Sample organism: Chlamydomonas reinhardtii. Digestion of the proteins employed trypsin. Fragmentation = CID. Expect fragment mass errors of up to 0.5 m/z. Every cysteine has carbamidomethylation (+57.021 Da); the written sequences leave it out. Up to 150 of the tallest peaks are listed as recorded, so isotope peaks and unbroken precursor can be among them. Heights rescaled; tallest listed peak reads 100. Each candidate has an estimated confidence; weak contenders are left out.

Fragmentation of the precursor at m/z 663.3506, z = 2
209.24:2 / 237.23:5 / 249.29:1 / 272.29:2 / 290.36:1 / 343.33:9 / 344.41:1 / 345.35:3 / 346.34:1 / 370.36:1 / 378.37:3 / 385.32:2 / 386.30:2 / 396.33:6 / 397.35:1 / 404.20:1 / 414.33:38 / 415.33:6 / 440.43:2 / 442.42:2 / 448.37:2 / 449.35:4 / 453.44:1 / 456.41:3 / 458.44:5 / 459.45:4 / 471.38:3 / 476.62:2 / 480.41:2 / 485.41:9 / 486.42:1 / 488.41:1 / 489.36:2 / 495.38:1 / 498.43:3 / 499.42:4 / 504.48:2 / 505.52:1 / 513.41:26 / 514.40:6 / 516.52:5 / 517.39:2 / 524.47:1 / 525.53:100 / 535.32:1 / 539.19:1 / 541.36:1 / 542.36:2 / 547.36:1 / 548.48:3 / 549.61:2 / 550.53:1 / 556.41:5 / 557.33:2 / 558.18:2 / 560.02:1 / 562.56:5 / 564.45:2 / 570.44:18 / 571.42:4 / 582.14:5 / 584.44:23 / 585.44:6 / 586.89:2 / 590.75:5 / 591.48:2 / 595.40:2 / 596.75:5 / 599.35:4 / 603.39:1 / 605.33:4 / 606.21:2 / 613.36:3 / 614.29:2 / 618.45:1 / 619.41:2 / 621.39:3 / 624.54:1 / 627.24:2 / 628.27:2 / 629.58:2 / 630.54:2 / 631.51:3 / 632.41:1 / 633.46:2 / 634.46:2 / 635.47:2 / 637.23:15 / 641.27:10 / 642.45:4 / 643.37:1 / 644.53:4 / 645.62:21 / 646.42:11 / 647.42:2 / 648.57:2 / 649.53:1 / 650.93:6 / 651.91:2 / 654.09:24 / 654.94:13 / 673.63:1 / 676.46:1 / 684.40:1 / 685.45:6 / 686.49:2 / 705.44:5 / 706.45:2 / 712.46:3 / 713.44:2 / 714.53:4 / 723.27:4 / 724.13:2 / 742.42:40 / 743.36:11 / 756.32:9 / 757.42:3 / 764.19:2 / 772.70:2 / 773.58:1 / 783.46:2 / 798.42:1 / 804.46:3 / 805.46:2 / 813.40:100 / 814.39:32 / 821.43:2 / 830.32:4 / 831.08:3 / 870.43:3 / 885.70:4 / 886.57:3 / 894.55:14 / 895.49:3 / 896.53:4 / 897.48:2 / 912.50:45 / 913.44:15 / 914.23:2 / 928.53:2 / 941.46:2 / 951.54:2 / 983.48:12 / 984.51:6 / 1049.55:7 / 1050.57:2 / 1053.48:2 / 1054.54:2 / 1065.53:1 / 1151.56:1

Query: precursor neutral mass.
Computed: 1324.687 Da. Method: (m/z − 1.00728) × 2.

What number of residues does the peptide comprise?
Length: 12 residues.

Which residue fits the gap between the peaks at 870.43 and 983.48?
The gap comes to 113.05. The residue that fits is leucine or isoleucine (L/I), residue mass 113.08.

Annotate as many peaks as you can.
y3+ +PAR	343.33
y4+ +L	456.41
y5+ +N	570.44
y6+ +D	685.45
y7+ +G	742.42
y8+ +A	813.40
y9+ +V	912.50
y10+ +H	1049.55
y10++	525.53
b3+ +YLH	414.33
b4+ +V	513.41
b5+ +A	584.44
b6+ +G	641.27
b7+ +D	756.32
b8+ +N	870.43
b9+ +L	983.48
y9-H2O+	894.55
b3-H2O+	396.33
a4+	485.41
a5+	556.41
p-H2O++	654.09
b3-H2O+ 13C	397.35
b3+ 13C	415.33
b4+ 13C	514.40
y5+ 13C	571.42
b5+ 13C	585.44
b6+ 13C	642.45
y6+ 13C	686.49
y7+ 13C	743.36
b7+ 13C	757.42
y8+ 13C	814.39
y9+ 13C	913.44
b9+ 13C	984.51
y10+ 13C	1050.57

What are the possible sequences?
YLHVAGDNLPAR, almost certain